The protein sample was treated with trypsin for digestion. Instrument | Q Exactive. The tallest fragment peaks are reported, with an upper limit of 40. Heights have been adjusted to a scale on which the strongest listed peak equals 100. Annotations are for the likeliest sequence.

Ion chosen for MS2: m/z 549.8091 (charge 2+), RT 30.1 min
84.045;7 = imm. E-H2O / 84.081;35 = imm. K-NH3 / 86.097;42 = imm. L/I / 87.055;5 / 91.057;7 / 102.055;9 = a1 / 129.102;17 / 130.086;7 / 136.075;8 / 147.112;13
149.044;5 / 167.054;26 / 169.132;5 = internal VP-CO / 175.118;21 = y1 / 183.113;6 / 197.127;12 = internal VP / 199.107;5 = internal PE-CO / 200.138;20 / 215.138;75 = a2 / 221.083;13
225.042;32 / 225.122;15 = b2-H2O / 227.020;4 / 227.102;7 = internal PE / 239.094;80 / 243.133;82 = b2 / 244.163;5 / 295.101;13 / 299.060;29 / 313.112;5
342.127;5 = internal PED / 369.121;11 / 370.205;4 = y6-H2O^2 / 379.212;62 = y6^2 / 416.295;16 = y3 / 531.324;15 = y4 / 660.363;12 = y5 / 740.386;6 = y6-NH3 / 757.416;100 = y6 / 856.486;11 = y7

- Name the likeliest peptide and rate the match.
  ELVPEDKLR (confidence 99%)

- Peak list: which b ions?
  b2.